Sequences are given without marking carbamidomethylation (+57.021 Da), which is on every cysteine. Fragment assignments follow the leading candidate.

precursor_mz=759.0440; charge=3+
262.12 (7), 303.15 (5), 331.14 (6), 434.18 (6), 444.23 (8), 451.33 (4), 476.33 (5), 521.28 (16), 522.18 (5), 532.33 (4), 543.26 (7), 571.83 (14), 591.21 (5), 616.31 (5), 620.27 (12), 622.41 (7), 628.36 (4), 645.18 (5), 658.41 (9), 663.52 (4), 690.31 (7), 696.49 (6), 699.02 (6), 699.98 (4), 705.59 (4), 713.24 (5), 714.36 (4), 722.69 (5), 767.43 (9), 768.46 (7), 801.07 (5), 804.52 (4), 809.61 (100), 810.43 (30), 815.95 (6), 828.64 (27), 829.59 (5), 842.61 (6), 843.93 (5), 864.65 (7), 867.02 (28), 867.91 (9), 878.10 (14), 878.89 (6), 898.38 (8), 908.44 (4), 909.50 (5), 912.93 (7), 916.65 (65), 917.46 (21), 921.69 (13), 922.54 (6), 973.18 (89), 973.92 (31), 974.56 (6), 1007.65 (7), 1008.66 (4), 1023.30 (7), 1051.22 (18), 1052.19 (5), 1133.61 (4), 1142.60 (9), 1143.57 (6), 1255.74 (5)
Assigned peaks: y2 +SR = 262.12, y4 +GD = 434.18, y5 +S = 521.28, y6 +V = 620.27, y7 +F = 767.43, y8 +M = 898.38, y10 +PF = 1142.60, y10²⁺ = 571.83, y11 +L = 1255.74, y11²⁺ = 628.36, y14²⁺ +PHQ = 809.61, y15²⁺ +D = 867.02, y16²⁺ +V = 916.65, y17²⁺ +L = 973.18, b4 = 331.14, b5 +L = 444.23, b6 +V = 543.26, b7 +D = 658.41, b11 = 1133.61, b15²⁺ = 828.64, b16²⁺ +V = 878.10, b17²⁺ +S = 921.69, b19²⁺ +GD = 1007.65, a4 = 303.15, y19²⁺ or b20²⁺ = 1051.22, y5 M+1 = 522.18, y10 M+1 = 1143.57
First choice: SSGVLVDPHQLPFMFVSGDSR [0.99]
Mass error: -0.1 ppm
Bond coverage: 12 of 20
Protein's organism: Trypanosoma cruzi
Neutral mass: 2274.110 Da

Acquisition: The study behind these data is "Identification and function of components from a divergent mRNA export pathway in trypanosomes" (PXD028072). The origin of the sample is Trypanosoma cruzi Dm28c. The study looks for protein interactors of the mRNA export factors TcSub2 and TceIF4AIII in Trypanosoma cruzi, to find new parts of the trypanosome mRNA maturation and export machinery. Each bait purification is paired with a wild-type control purification. Sample details: strain: Dm28c; genotype: wild type. Digestion was done with trypsin. For these measurements the instrument was LTQ Orbitrap XL ETD. Fragments were measured at unit resolution, so match them within 0.5 m/z.